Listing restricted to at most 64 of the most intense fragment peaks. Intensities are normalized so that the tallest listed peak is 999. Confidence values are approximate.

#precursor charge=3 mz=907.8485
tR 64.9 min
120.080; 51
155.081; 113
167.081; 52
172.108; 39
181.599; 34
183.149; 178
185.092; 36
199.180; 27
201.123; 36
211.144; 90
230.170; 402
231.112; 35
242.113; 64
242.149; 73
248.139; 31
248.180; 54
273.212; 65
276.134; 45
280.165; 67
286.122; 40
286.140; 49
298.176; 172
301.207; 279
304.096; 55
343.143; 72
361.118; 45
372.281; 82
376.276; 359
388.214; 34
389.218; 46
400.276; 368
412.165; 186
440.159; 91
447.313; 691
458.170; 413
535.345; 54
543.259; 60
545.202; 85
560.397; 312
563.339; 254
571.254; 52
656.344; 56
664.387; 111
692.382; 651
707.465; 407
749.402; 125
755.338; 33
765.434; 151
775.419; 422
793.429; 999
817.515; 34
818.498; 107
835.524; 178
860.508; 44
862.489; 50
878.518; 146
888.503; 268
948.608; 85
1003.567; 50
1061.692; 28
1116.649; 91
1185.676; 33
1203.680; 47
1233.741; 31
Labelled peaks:
F immonium	120.080
int(PG)	155.081
int(SP-H2O)	167.081
int(IP-CO)	183.149
int(SP)	185.092
int(LS)	201.123
int(IP)	211.144
cleaved tag	230.170
int(SPG)	242.113
int(LQ)	242.149
int(QF-CO)	248.139
a1	273.212
int(QF)	276.134
int(PLS-H2O)	280.165
int(PGM)	286.122
int(GDL)	286.140
int(PLS)	298.176
b1	301.207
int(MGD)	304.096
int(PGMG)	343.143
int(GMGD)	361.118
a2	372.281
y1	376.276
int(LQF)	389.218
b2	400.276
y2	447.313
int(PGMGD)	458.170
a3	535.345
y3	560.397
b3	563.339
int(PGMGDL)	571.254
a4	664.387
b4	692.382
y4	707.465
a5	765.434
b5-H2O	775.419
b5	793.429
y5-NH3	818.498
y5	835.524
b6-H2O	888.503
y6	948.608
b7	1003.567
y7	1061.692
b8	1116.649
b9-H2O	1185.676
b9	1203.680
y9	1233.741
ID: [+229.1629]-AVYETIPLSPGMGDLLQFIAK[+229.1629]
Confidence: near certain, 99%
Monoisotopic mass: 2720.5229 Da
Intensity explained: 88%
Cleavages seen: 16 of 20
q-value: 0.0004
From protein: Phosphoethanolamine/phosphocholine phosphatase 1 (Phospho1, G3V6P4)
Position in protein: 149-169
Species: Rattus norvegicus
Neutral mass: 2720.524 Da

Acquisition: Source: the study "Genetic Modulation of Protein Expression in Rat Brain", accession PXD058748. Taxonomy: Rattus norvegicus. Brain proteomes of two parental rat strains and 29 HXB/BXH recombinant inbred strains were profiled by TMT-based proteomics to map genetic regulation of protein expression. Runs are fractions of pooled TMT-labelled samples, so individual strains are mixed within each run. Sample conditions: material: whole brain. The digest was prepared with trypsin. Spectra were recorded on Orbitrap Fusion using HCD fragmentation.